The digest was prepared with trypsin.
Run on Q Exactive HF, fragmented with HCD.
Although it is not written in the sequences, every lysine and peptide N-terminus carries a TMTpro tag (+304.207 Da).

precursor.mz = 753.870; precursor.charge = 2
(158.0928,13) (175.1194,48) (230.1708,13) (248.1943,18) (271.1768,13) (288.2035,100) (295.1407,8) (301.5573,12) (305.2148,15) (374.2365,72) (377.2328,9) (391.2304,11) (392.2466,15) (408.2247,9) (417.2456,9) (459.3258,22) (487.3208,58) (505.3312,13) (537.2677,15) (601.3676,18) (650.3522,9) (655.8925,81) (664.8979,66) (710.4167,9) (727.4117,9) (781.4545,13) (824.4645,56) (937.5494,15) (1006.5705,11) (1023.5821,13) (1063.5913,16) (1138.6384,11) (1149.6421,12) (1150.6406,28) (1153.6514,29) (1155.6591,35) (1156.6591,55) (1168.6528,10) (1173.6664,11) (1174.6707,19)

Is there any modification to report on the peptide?
Yes, this peptide has phosphorylation on S1 and phosphorylation on S5.

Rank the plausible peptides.
S[+79.9663]LPGS[+79.9663]ALELR - 99%

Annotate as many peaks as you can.
y1+ at 175.12, y2+ at 288.20, y3+ at 417.25, y5+ at 601.37, y1-NH3+ at 158.09, y2-NH3+ at 271.18, y7-H3PO4+ at 727.41, y8-H3PO4+ at 824.46, y9-H3PO4+ at 937.55, b2-H3PO4+ at 487.32, intact tag at 305.21

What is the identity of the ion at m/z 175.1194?
That peak, m/z 175.1194, is y1+: the last residue (R), charge 1+.

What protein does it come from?
Liprin-alpha-3 (Ppfia3, P60469), residues 508 to 517.